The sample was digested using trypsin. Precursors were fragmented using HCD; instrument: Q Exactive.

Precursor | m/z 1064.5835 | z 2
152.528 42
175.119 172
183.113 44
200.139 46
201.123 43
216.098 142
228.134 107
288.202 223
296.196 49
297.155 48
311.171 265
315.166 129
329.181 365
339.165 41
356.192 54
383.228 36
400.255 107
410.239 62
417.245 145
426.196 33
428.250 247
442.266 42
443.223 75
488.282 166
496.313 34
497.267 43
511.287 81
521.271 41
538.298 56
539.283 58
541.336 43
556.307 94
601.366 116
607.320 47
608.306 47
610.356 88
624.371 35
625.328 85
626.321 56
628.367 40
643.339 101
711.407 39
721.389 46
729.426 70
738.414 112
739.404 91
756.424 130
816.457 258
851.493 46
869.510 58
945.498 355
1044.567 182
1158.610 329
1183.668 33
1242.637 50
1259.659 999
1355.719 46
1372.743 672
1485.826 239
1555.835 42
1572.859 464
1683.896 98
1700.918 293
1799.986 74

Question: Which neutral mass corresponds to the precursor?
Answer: It is 2127.152 Da, since (m/z − 1.00728) × 2 gives that value.

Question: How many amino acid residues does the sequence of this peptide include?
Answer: Its length is 19 residues.

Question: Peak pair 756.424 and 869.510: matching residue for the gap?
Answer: Gap: 113.086 | Match: leucine or isoleucine (L/I) | Residue mass: 113.084

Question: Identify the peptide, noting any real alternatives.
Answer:
1. LSQVQSLITNVESQLAEIR	very high, 99%

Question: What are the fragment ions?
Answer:
y1: 175.119
y2: 288.202
y3: 417.245
y4: 488.282
y5: 601.366
y6: 729.426
y7: 816.457
y8: 945.498
y9: 1044.567
y10: 1158.610
y11: 1259.659
y12: 1372.743
y13: 1485.826
y14: 1572.859
y15: 1700.918
y16: 1799.986
b2: 201.123
b3: 329.181
b4: 428.250
b5: 556.307
b6: 643.339
b7: 756.424
b8: 869.510
b11: 1183.668
y6-H2O: 711.407
y11-NH3: 1242.637
y12-NH3: 1355.719
y14-NH3: 1555.835
y15-NH3: 1683.896
b2-H2O: 183.113
b3-H2O: 311.171
b4-H2O: 410.239
b5-H2O: 538.298
b5-NH3: 539.283
b6-H2O: 625.328
b7-H2O: 738.414
b7-NH3: 739.404
b8-H2O: 851.493
a4: 400.255
int(QV-CO): 200.139
int(SQ): 216.098
int(QV): 228.134
int(SQV-H2O): 297.155
int(SQV): 315.166
int(QVQ): 356.192
int(QSLI): 442.266
int(SQVQ): 443.223

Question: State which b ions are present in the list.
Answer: b2, b3, b4, b5, b6, b7, b8 and b11.